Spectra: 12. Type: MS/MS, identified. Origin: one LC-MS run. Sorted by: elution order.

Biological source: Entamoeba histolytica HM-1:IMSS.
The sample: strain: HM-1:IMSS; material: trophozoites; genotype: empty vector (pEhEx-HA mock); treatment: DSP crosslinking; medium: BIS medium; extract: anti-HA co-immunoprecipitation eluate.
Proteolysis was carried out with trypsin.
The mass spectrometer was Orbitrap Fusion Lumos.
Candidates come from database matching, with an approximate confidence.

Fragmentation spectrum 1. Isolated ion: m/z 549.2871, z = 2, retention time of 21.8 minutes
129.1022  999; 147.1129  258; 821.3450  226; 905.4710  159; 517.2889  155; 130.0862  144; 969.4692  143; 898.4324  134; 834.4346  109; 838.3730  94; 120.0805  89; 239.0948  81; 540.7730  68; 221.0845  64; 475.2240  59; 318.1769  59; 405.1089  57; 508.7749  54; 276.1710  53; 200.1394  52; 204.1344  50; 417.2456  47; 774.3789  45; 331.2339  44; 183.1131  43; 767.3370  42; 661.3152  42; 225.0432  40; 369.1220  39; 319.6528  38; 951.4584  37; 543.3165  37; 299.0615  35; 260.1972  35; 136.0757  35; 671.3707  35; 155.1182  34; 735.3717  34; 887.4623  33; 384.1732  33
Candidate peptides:
1. KAYQM[+15.9949]EAIK (confidence 99%)
Theoretical neutral mass: 1096.5587 Da; Species: Entamoeba histolytica
Labelled peaks: 129.1022 [y1-H2O+], 130.0862 [y1-NH3+], 136.0757 [imm Y], 147.1129 [y1+], 183.1131 [b2-NH3+], 200.1394 [b2+], 260.1972 [y2+], 319.6528 [b5++], 331.2339 [y3+], 384.1732 [b6++], 517.2889 [p-CH4SO++], 540.7730 [p-NH3++], 543.3165 [y5-CH4SO+], 671.3707 [y6-CH4SO+], 735.3717 [y6+], 767.3370 [b6+], 774.3789 [b7-CH4SO+], 821.3450 [b7-NH3+], 834.4346 [y7-CH4SO+], 838.3730 [b7+], 887.4623 [b8-CH4SO+], 898.4324 [y7+], 905.4710 [y8-CH4SO+], 951.4584 [b8+], 969.4692 [y8+]

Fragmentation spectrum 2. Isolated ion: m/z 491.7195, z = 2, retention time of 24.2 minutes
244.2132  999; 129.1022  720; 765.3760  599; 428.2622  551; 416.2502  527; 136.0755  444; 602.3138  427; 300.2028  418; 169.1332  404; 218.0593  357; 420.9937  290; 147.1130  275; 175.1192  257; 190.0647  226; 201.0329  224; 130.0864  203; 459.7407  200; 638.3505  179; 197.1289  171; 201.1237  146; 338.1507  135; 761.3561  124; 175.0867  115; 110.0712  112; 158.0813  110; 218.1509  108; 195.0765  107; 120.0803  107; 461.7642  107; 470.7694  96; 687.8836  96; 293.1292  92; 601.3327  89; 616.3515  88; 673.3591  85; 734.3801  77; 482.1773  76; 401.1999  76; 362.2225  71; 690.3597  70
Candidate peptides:
1. GC[+57.0215]YGEPTAK (confidence 99%)
Theoretical neutral mass: 981.4226 Da; Species: Entamoeba histolytica
Labelled peaks: 129.1022 [y1-H2O+], 130.0864 [y1-NH3+], 136.0755 [imm Y], 147.1130 [y1+], 190.0647 [a2+], 201.1237 [y2-NH3+], 218.0593 [b2+], 218.1509 [y2+], 416.2502 [y4+], 602.3138 [y6+], 765.3760 [y7+]

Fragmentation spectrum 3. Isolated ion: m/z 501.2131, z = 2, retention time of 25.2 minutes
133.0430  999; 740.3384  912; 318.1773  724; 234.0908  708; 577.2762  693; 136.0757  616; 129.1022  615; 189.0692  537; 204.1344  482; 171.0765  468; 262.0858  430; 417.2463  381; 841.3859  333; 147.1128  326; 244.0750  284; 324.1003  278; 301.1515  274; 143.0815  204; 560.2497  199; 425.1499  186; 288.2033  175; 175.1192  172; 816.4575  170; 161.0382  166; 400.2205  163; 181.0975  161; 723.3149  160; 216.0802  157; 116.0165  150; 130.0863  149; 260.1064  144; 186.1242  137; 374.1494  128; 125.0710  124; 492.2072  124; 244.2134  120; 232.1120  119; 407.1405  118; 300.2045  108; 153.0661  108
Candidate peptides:
1. C[+57.0215]TYC[+57.0215]VNGK (confidence 99%)
Theoretical neutral mass: 1000.4106 Da; Species: Entamoeba histolytica
Labelled peaks: 129.1022 [y1-H2O+], 130.0863 [y1-NH3+], 133.0430 [a1+], 136.0757 [imm Y], 147.1128 [y1+], 186.1242 [y2-H2O+], 204.1344 [y2+], 232.1120 [int(C[+57.0215]V-CO)], 234.0908 [a2+], 244.0750 [b2-H2O+], 260.1064 [int(C[+57.0215]V)], 262.0858 [b2+], 301.1515 [y3-NH3+], 318.1773 [y3+], 324.1003 [int(YC[+57.0215])], 374.1494 [int(C[+57.0215]VN)], 400.2205 [y4-NH3+], 407.1405 [b3-H2O+], 417.2463 [y4+], 425.1499 [b3+], 492.2072 [p-H2O++], 560.2497 [y5-NH3+], 577.2762 [y5+], 723.3149 [y6-NH3+], 740.3384 [y6+], 841.3859 [y7+]

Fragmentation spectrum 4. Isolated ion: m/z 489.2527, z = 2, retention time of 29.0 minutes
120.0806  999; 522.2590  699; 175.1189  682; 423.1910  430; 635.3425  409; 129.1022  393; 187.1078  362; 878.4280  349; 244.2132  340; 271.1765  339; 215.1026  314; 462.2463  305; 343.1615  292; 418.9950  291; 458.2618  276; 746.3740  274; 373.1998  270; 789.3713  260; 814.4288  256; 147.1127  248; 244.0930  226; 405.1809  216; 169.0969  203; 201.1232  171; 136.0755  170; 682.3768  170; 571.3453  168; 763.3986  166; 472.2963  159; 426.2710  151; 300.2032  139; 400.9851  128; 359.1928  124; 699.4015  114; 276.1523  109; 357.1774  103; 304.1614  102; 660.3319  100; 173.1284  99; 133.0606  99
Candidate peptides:
1. VDQIVM[+15.9949]EK (confidence 99%)
Theoretical neutral mass: 976.4899 Da; Species: Entamoeba histolytica
Labelled peaks: 129.1022 [y1-H2O+], 147.1127 [y1+], 187.1078 [a2+], 215.1026 [b2+], 276.1523 [y2+], 343.1615 [b3+], 357.1774 [int(DQI)], 359.1928 [y3-CH4SO+], 373.1998 [y6-H2O++], 405.1809 [y3-H2O+], 423.1910 [y3+], 458.2618 [y4-CH4SO+], 522.2590 [y4+], 571.3453 [y5-CH4SO+], 635.3425 [y5+], 699.4015 [y6-CH4SO+], 746.3740 [y6-NH3+], 763.3986 [y6+], 814.4288 [y7-CH4SO+], 878.4280 [y7+]

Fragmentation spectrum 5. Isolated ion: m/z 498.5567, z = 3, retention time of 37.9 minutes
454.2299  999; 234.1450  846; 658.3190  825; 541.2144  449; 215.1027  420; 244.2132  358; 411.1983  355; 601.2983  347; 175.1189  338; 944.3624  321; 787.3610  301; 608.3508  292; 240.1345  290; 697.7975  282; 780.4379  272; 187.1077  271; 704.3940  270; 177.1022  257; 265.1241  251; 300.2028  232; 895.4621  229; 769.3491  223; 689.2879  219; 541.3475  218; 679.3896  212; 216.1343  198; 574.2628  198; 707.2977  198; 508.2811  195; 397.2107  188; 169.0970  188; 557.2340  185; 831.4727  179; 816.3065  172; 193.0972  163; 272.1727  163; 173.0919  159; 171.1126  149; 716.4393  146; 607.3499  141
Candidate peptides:
1. EKGNYDEGFGYSK (confidence 99%)
Theoretical neutral mass: 1492.6470 Da; Species: Entamoeba histolytica
Labelled peaks: 216.1343 [y2-H2O+], 234.1450 [y2+], 240.1345 [b2-H2O+], 397.2107 [y3+], 411.1983 [b4-H2O+], 454.2299 [y4+], 574.2628 [b5-H2O+], 601.2983 [y5+], 658.3190 [y6+], 689.2879 [b6-H2O+], 707.2977 [b6+], 769.3491 [y7-H2O+], 787.3610 [y7+]

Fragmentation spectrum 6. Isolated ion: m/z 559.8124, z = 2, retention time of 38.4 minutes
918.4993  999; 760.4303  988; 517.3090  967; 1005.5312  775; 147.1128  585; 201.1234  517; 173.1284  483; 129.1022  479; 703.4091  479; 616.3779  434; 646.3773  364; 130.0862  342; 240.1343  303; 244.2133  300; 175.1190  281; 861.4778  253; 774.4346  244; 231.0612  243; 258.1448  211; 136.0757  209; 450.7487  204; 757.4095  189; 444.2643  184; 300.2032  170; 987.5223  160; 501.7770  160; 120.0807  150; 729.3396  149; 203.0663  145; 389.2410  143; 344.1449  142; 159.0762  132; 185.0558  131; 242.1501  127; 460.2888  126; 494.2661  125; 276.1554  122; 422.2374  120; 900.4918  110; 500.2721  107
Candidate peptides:
1. LSGTGSVGATIR (confidence 99%)
Theoretical neutral mass: 1117.6091 Da; Species: Entamoeba histolytica
Labelled peaks: 159.0762 [int(GT)], 173.1284 [a2+], 175.1190 [y1+], 201.1234 [b2+], 240.1343 [b3-H2O+], 258.1448 [b3+], 422.2374 [y9-H2O++], 450.7487 [y10-H2O++], 460.2888 [y4+], 494.2661 [y11-H2O++], 517.3090 [y5+], 616.3779 [y6+], 703.4091 [y7+], 760.4303 [y8+], 861.4778 [y9+], 900.4918 [y10-H2O+], 918.4993 [y10+], 987.5223 [y11-H2O+], 1005.5312 [y11+]
Likely also present: DDLQKELEK, 2+, precursor 559.29. Ions: 147.1128 [y1+], 231.0612 [b2+], 276.1554 [y2+], 344.1449 [b3+], 389.2410 [y3+], 646.3773 [y5+], 729.3396 [b6+], 774.4346 [y6+]

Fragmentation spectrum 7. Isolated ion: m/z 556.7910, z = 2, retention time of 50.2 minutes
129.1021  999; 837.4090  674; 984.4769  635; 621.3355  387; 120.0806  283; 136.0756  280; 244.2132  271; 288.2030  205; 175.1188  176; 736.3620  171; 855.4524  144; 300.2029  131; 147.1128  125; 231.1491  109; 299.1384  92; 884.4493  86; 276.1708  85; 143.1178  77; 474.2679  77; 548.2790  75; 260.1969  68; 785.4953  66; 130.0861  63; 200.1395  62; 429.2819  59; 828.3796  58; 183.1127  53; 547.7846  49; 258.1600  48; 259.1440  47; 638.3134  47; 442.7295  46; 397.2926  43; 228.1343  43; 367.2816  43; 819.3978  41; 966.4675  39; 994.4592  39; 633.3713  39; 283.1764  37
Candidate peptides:
1. KFTDFGEIR (confidence 99%)
Theoretical neutral mass: 1111.5662 Da; Species: Entamoeba histolytica
Labelled peaks: 120.0806 [imm F], 175.1188 [y1+], 258.1600 [b2-H2O+], 259.1440 [b2-NH3+], 276.1708 [b2+], 288.2030 [y2+], 474.2679 [y4+], 547.7846 [p-H2O++], 548.2790 [p-NH3++], 621.3355 [y5+], 736.3620 [y6+], 819.3978 [y7-H2O+], 837.4090 [y7+], 966.4675 [y8-H2O+], 984.4769 [y8+]

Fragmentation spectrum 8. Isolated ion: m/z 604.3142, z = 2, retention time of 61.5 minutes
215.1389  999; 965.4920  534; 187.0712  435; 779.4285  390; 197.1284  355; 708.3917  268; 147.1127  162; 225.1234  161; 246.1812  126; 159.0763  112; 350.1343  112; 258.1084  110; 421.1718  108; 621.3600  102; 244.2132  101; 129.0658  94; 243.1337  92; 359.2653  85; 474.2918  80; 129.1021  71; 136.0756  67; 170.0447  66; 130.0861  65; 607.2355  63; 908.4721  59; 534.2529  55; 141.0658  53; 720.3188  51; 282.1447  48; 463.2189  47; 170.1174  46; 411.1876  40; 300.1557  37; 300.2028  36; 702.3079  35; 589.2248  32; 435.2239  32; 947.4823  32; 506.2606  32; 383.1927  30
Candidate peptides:
1. EIGEASFDIVK (confidence 99%)
Theoretical neutral mass: 1206.6132 Da; Species: Entamoeba histolytica
Labelled peaks: 129.1021 [y1-H2O+], 130.0861 [y1-NH3+], 141.0658 [int(AS-H2O)], 147.1127 [y1+], 159.0763 [int(AS)], 187.0712 [int(GE)], 215.1389 [a2+], 225.1234 [b2-H2O+], 243.1337 [b2+], 246.1812 [y2+], 258.1084 [int(GEA)], 282.1447 [b3-H2O+], 300.1557 [b3+], 350.1343 [int(SFD)], 359.2653 [y3+], 411.1876 [b4-H2O+], 421.1718 [int(ASFD)], 463.2189 [int(SFDI)], 474.2918 [y4+], 621.3600 [y5+], 708.3917 [y6+], 779.4285 [y7+], 908.4721 [y8+], 947.4823 [y9-H2O+], 965.4920 [y9+]

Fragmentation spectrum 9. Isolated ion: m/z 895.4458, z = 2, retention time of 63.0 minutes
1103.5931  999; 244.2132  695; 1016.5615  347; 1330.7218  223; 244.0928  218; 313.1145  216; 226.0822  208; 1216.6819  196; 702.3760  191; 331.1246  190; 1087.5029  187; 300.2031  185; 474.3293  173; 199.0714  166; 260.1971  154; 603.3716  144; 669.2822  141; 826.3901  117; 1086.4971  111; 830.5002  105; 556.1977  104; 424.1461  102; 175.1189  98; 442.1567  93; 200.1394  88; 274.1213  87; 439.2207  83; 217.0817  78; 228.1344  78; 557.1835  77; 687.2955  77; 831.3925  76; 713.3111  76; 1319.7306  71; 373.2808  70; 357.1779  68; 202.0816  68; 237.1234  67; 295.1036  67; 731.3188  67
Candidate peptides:
1. ENSENISGENIETIIK (confidence 99%)
Theoretical neutral mass: 1788.8741 Da; Species: Entamoeba histolytica
Labelled peaks: 199.0714 [int(SE-H2O)], 200.1394 [int(NI-CO)], 202.0816 [int(NS)], 217.0817 [int(SE)], 226.0822 [b2-H2O+], 228.1344 [int(NI)], 244.0928 [b2+], 260.1971 [y2+], 313.1145 [b3-H2O+], 331.1246 [b3+], 357.1779 [int(ENI)], 373.2808 [y3+], 442.1567 [b4-H2O+], 474.3293 [y4+], 556.1977 [b5-H2O+], 557.1835 [b5-NH3+], 603.3716 [y5+], 669.2822 [b6-H2O+], 687.2955 [b6+], 830.5002 [y7+], 1016.5615 [y9+], 1103.5931 [y10+], 1216.6819 [y11+], 1330.7218 [y12+]

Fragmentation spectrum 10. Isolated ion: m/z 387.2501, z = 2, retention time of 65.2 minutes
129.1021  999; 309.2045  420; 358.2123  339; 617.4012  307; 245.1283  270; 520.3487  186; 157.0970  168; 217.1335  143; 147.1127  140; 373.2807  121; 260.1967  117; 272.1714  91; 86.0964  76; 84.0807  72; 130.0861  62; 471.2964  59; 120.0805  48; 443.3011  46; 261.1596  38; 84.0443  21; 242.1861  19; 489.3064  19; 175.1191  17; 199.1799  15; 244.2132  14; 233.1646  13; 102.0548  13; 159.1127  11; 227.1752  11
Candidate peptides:
1. GVPFLLK (confidence 99%)
Theoretical neutral mass: 772.4847 Da; Species: Entamoeba histolytica
Labelled peaks: 84.0807 [imm K-NH3], 86.0964 [imm L/I], 120.0805 [imm F], 129.1021 [a2+], 130.0861 [y1-NH3+], 147.1127 [y1+], 157.0970 [b2+], 199.1799 [int(LL-CO)], 217.1335 [int(PF-CO)], 227.1752 [int(LL)], 233.1646 [int(FL-CO)], 242.1861 [y2-H2O+], 245.1283 [int(PF)], 260.1967 [y2+], 261.1596 [int(FL)], 309.2045 [y5++], 358.2123 [int(PFL)], 373.2807 [y3+], 471.2964 [int(PFLL)], 520.3487 [y4+], 617.4012 [y5+]

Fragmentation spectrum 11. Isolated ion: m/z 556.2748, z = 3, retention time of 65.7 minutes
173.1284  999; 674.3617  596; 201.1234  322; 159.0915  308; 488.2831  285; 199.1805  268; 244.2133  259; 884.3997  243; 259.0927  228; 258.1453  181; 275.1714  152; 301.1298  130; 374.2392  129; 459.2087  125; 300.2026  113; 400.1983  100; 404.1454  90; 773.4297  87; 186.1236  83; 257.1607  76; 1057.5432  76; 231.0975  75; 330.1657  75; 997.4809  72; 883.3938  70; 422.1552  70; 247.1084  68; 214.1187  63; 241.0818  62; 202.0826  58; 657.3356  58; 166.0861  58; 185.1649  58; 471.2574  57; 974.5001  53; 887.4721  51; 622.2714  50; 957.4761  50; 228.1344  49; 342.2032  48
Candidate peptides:
1. SIEEYASNVWNVQK (confidence 99%)
Theoretical neutral mass: 1665.7999 Da
Labelled peaks: 159.0915 [imm W], 173.1284 [a2+], 186.1236 [int(NV-CO)], 201.1234 [b2+], 202.0826 [int(SN)], 214.1187 [int(NV)], 228.1344 [int(VQ)], 231.0975 [int(EE-CO)], 241.0818 [int(EE-H2O)], 257.1607 [y2-H2O+], 258.1453 [y2-NH3+], 259.0927 [int(EE)], 275.1714 [y2+], 301.1298 [int(WN)], 330.1657 [b3+], 374.2392 [y3+], 400.1983 [int(NVW)], 404.1454 [int(EEY-H2O)], 422.1552 [int(EEY)], 459.2087 [b4+], 471.2574 [y4-NH3+], 488.2831 [y4+], 622.2714 [b5+], 657.3356 [y5-NH3+], 674.3617 [y5+], 773.4297 [y6+], 887.4721 [y7+], 957.4761 [y8-NH3+], 974.5001 [y8+]

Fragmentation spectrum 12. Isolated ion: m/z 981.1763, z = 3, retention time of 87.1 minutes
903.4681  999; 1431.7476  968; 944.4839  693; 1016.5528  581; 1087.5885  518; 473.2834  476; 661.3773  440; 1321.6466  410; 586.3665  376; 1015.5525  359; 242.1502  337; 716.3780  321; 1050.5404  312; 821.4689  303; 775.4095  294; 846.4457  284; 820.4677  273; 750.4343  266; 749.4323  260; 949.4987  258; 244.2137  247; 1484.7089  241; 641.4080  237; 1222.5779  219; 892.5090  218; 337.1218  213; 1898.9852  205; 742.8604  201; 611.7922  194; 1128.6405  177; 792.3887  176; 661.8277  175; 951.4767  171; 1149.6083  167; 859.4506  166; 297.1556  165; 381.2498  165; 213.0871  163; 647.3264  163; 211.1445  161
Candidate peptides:
1. KDLGAIAM[+15.9949]AYGDVYVASIALGANPAQAFK (confidence 90%)
Theoretical neutral mass: 2940.5055 Da; Species: Entamoeba histolytica
Labelled peaks: 242.1502 [int(LGA)], 297.1556 [int(PAQ)], 611.7922 [b12++], 742.8604 [b14++], 775.4095 [y7+], 792.3887 [b15++], 846.4457 [y8+], 903.4681 [y9+], 1016.5528 [y10+], 1087.5885 [y11+], 1222.5779 [b12+], 1321.6466 [b13+], 1484.7089 [b14+]